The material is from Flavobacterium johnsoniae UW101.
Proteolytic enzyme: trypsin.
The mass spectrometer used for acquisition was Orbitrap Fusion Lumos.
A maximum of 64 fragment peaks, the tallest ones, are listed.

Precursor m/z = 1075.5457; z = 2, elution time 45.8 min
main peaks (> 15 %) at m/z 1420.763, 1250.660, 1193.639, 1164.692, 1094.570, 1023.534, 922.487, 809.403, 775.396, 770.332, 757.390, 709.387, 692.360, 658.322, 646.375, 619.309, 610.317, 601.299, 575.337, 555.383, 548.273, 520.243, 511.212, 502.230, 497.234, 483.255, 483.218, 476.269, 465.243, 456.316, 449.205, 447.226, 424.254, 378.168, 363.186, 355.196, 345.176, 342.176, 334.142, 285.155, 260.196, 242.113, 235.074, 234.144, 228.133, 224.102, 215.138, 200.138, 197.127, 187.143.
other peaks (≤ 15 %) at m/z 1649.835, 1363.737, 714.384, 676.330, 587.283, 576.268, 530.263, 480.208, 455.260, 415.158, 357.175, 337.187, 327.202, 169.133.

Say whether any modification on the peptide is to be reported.
Yes, list dioxidation on M16.

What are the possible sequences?
#1 GTTLGADNGLGVATIM[Dioxidation]AVLESK (strong)

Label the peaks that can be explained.
y2 234.144, y3 363.186, y4 476.269, y5 575.337, y6 646.375, y7 809.403, y8 922.487, y9 1023.534, y10 1094.570, y11 1193.639, y12 1250.660, y13 1363.737, y14 1420.763, y16 1649.835, y3-H2O 345.176, b3-H2O 242.113, b4-H2O 355.196, b6-H2O 483.255, b9-NH3 770.332, TL-CO internal 187.143, TL-H2O internal 197.127, TL internal 215.138, GLG internal 228.133, M[Dioxidation]A internal 235.074, NGL internal 285.155, GLGV internal 327.202, M[Dioxidation]AV internal 334.142, NGLG internal 342.176, LGAD internal 357.175, TIM[Dioxidation] internal 378.168, IM[Dioxidation]AV internal 447.226, ATIM[Dioxidation] internal 449.205

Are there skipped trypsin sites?
There are none.

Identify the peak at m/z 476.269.
m/z 476.269 is labelled y4, which refers to the last 4 residues (LESK), charge 1+.